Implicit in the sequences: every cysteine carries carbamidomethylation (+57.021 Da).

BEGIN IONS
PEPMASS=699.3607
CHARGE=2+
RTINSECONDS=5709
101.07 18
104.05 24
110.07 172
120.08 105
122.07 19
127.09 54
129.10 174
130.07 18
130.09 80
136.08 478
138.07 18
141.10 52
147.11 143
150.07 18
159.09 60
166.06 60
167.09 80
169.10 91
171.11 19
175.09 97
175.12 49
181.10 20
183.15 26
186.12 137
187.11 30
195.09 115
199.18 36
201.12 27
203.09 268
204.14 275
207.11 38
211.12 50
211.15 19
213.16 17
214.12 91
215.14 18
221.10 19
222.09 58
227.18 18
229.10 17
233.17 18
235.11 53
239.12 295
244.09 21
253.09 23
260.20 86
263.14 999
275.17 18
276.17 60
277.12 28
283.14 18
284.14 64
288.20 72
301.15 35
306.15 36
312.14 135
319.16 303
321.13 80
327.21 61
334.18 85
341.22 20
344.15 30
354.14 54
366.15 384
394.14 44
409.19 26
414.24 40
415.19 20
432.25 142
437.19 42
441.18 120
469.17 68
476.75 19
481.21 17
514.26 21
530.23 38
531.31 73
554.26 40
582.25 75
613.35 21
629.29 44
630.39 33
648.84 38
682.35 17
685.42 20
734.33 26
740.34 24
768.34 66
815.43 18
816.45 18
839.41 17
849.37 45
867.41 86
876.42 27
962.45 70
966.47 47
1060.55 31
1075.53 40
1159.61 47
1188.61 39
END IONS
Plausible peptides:
* THDDLWVVLN(deam)GK (confidence 99%)
Modified residues: deamidation on N10
Molecular formula: C63H96N16O20
Monoisotopic mass: 1396.6987 Da
Precursor mass error: +5.8 ppm
Bonds covered: 11 of 11
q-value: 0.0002
From protein: Cyb5p (CYB5, A0A1D8PQP7)
Location: 19-30
Observed mass: 1396.707 Da
Order taken from the database: none
Peak annotations: 110.07 is immonium H, 129.10 is y1-H2O, 130.09 is y1-NH3, 147.11 is y1, 159.09 is immonium W, 186.12 is y2-H2O, 187.11 is y2-NH3, 204.14 is y2, 211.12 is a2, 221.10 is b2-H2O, 239.12 is b2, 301.15 is y3-H2O, 319.16 is y3, 344.15 is int DDL, 354.14 is b3, 414.24 is y4-H2O, 432.25 is y4, 469.17 is b4, 481.21 is int HDDL, 530.23 is int DDLW, 531.31 is y5, 554.26 is a5, 582.25 is b5, 613.35 is y6-NH3, 630.39 is y6, 648.84 is y11^2, 740.34 is a6, 768.34 is b6, 839.41 is a7, 867.41 is b7, 966.47 is b8, 1159.61 is y10

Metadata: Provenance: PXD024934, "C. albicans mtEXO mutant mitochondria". The material is from Candida albicans. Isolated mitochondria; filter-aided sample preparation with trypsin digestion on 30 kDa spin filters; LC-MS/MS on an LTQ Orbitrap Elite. Sample details: material: isolated mitochondria; extract: FASP trypsin digest. Peptides were generated by digestion with trypsin. Which instrument and fragmentation? LTQ Orbitrap Elite and HCD.